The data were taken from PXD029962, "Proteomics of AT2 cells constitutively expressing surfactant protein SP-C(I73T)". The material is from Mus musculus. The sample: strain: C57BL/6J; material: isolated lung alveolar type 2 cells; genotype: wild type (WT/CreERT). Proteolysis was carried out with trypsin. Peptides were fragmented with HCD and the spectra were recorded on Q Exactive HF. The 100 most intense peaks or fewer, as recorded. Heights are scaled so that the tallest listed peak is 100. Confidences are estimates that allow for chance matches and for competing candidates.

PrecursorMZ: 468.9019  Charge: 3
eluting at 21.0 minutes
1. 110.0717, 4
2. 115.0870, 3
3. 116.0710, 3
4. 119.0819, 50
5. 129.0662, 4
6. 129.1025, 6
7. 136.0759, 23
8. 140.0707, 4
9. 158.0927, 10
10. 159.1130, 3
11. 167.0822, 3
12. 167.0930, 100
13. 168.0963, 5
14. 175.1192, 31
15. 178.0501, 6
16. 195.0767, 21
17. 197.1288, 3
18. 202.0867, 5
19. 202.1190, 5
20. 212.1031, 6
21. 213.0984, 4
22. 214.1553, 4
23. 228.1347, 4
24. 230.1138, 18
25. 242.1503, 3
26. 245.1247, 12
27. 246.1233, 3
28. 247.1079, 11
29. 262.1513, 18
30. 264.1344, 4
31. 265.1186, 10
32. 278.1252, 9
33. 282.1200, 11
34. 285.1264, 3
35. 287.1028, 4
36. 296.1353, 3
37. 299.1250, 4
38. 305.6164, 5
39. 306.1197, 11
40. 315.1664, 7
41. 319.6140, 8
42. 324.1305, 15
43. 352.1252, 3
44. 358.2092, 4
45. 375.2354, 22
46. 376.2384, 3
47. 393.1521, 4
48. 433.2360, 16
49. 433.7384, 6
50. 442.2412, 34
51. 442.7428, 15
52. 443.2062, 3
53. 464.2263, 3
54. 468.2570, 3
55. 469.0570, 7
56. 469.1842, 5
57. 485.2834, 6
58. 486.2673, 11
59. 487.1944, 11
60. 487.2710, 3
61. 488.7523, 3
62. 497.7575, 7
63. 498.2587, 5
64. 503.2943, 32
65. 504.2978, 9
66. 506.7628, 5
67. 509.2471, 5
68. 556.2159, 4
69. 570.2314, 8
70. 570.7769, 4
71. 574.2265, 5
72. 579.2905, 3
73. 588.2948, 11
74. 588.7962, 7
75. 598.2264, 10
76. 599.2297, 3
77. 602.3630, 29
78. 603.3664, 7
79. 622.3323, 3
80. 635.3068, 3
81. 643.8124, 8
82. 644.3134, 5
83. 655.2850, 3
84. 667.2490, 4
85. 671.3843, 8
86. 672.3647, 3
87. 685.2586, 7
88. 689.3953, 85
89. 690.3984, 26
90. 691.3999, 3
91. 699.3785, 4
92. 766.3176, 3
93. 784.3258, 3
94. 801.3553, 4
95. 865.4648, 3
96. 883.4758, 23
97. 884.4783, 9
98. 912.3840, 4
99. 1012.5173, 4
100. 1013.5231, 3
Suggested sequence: TQYEH(cam)SVQISR
Match confidence: 0.90
Mods: carbamidomethylation on H5 | Calculated mass: 1403.6793 Da | Precursor mass error: +3.2 ppm | Bond coverage: 9 of 10 | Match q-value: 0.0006 | Species: Mus musculus | Precursor neutral mass: 1403.684 Da | Residues the ladder does not order: T1-Q2
Peak annotations: 110.0717 -> Imm-H, 136.0759 -> Imm-Y, 158.0927 -> y1-NH3, 175.1192 -> y1, 202.1190 -> a2, 212.1031 -> b2-H2O, 214.1553 -> int(QI-CO), 228.1347 -> int(VQ), 230.1138 -> b2, 242.1503 -> int(QI), 245.1247 -> y2-NH3, 262.1513 -> y2, 282.1200 -> int(H(cam)S), 296.1353 -> int(EH(cam)-CO), 306.1197 -> int(EH(cam)-H2O), 315.1664 -> int(SVQ), 324.1305 -> int(EH(cam)), 358.2092 -> y3-NH3, 375.2354 -> y3, 376.2384 -> y3 isotope, 433.2360 -> y7-H2O(2+), 433.7384 -> y7-H2O(2+) isotope, 442.2412 -> y7(2+), 442.7428 -> y7(2+) isotope, 469.1842 -> int(YEH(cam)-H2O), 485.2834 -> y4-H2O, 486.2673 -> y4-NH3, 487.1944 -> int(YEH(cam)), 487.2710 -> y4-NH3 isotope, 497.7575 -> y8-H2O(2+), 498.2587 -> y8-H2O(2+) isotope, 503.2943 -> y4, 504.2978 -> y4 isotope, 506.7628 -> y8(2+), 509.2471 -> int(H(cam)SVQ), 574.2265 -> int(YEH(cam)S), 579.2905 -> y9-H2O(2+), 588.2948 -> y9(2+), 588.7962 -> y9(2+) isotope, 602.3630 -> y5, 603.3664 -> y5 isotope, 643.8124 -> y10-NH3(2+), 644.3134 -> y10-NH3(2+) isotope, 671.3843 -> y6-H2O, 672.3647 -> y6-NH3, 689.3953 -> y6, 690.3984 -> y6 isotope, 691.3999 -> y6 2nd isotope, 865.4648 -> y7-H2O, 883.4758 -> y7, 884.4783 -> y7 isotope, 1012.5173 -> y8, 1013.5231 -> y8 isotope